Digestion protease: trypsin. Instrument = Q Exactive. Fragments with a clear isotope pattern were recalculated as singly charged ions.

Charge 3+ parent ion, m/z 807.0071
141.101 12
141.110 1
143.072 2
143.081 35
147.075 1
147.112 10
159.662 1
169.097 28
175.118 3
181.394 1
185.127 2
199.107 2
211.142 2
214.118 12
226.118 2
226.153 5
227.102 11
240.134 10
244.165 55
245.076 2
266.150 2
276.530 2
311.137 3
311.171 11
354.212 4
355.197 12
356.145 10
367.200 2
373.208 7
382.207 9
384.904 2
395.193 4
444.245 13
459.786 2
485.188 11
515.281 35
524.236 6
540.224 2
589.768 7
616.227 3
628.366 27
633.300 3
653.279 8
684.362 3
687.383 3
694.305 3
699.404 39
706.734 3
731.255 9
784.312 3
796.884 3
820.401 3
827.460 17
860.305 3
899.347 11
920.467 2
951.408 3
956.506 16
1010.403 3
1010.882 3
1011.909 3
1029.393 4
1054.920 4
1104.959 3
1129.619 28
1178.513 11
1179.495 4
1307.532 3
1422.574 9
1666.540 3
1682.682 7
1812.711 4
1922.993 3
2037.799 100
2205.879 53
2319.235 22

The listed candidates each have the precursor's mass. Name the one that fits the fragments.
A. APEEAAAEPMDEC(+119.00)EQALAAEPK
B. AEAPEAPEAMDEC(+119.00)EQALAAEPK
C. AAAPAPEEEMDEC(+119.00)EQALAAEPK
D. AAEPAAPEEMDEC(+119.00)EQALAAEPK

Answer: C, AAAPAPEEEMDEC(+119.00)EQALAAEPK. For the b and y ions, the match counts are 13 for A, 12 for B, 20 for C and 14 for D.

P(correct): 90%
Ions assigned:
141.101: int(AP-CO)
143.081: b2
147.112: y1
169.097: int(AP)
185.127: int(AL)
199.107: int(PE-CO)
214.118: b3
226.153: y2-H2O
227.102: int(PE)
240.134: int(AAP)
244.165: y2
245.076: int(DE)
266.150: int(PAP)
311.171: b4
354.212: a5
355.197: y3-H2O
356.145: int(PEE)
373.208: y3
382.207: b5
395.193: int(PAPE)
444.245: y4
485.188: int(PEEE)
515.281: y5
524.236: int(PAPEE)
589.768: y10²⁺
616.227: int(PEEEM)
628.366: y6
653.279: int(PAPEEE)
699.404: y7
731.255: int(PEEEMD)
827.460: y8
956.506: y9
1010.403: y17-H2O²⁺
1010.882: y17-NH3²⁺
1054.920: y18²⁺
1178.513: y10
1422.574: y12
1682.682: y14
2037.799: y17
2205.879: y19